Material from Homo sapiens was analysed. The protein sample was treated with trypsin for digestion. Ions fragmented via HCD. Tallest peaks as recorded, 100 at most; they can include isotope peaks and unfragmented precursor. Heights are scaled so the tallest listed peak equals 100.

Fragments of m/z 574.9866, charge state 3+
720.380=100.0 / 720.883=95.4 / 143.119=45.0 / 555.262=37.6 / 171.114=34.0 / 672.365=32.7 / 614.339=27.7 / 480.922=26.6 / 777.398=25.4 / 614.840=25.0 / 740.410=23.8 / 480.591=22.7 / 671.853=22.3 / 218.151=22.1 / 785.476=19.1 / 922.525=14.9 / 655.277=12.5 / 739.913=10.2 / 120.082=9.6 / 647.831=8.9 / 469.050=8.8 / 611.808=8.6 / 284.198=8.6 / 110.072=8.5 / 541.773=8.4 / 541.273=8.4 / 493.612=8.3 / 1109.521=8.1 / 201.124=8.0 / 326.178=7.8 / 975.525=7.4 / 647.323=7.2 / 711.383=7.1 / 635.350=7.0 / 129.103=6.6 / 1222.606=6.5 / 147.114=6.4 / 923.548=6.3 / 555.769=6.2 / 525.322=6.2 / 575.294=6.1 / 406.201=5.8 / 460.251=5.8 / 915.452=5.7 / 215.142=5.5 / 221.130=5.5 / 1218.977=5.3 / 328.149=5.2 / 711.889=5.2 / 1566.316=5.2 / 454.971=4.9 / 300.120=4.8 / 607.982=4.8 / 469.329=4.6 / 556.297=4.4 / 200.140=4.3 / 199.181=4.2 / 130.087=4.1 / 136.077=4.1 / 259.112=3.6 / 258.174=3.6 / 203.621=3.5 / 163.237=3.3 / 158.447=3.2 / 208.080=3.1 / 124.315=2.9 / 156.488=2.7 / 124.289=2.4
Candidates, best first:
1. GIIPN[+0.9840]SFAHIFGHIAK (prob. 0.99)
Modified residues: deamidation on N5
Theoretical neutral mass: 1721.9253 Da
Observed mass: 1721.938 Da
Residues the ladder does not order: G1-I2, S6-A8, I10-F11, G12-I14
Ions assigned:
y1: 147.11
y2: 218.15
y5: 525.32
y7: 785.48
y8: 922.53
y11^2: 614.34
y12^2: 671.85
y13^2: 720.38
y13^3: 480.59
b2: 171.11
b3: 284.20
y1-H2O: 129.10
y1-NH3: 130.09
y2-H2O: 200.14
y2-NH3: 201.12
a2: 143.12
int PN[+0.9840]S: 300.12
imm(H): 110.07
imm(F): 120.08
y13^3 13C: 480.92
y11^2 13C: 614.84
y13^2 13C: 720.88